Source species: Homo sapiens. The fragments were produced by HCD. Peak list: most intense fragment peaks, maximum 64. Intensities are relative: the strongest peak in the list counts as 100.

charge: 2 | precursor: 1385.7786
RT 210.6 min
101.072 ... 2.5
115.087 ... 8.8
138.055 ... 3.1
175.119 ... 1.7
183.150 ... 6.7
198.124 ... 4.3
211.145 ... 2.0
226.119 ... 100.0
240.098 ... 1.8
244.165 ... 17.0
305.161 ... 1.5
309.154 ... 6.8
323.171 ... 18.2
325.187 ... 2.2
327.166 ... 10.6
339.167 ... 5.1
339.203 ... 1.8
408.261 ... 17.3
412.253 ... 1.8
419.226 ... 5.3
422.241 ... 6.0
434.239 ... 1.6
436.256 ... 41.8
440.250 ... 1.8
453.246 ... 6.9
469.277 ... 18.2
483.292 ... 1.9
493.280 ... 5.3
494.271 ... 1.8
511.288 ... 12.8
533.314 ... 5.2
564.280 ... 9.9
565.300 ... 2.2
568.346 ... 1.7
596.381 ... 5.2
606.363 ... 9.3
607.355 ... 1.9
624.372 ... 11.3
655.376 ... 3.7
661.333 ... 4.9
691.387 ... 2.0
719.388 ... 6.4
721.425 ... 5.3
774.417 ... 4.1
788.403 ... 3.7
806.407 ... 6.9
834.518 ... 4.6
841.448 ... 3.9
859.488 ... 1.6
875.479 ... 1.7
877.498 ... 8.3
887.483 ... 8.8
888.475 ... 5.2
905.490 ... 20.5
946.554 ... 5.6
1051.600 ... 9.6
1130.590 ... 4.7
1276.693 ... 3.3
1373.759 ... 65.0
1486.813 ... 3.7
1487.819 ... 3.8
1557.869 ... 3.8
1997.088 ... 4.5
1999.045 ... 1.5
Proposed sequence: [Gln->pyro-Glu]-QQVPQPIPQTLALPPQPLWSVPQPK (confidence 99%)
Mods: cyclisation to pyroglutamate on the N-terminus
Molecular formula: C131H204N32O34
Theoretical neutral mass: 2769.5218 Da
Precursor mass error: +7.5 ppm
Cleavages seen: 14 of 24
Observed mass: 2769.543 Da
Order taken from the database: Q1-Q2, P4-Q5, P8-L11, A12-L13, P15-Q16, P17-L18, P22-Q23, P24-K25
Assignments:
244.165: y2
469.277: y4
568.346: y5
655.376: y6
841.448: y7
1051.600: y9
1276.693: y11
1373.759: y12
1557.869: y14
240.098: b2
339.167: b3
564.280: b5
661.333: b6
774.417: b7
877.498: y16-H2O^2+
309.154: internal-PQT-H2O
323.171: internal-PQP
325.187: internal-QVP
327.166: internal-PQT
339.203: internal-QPI
422.241: internal-VPQP
436.256: internal-PQPI
440.250: internal-IPQT
453.246: internal-QVPQ
511.288: internal-PQTLA
624.372: internal-PQTLAL
719.388: internal-PPQPLW
101.072: immonium Q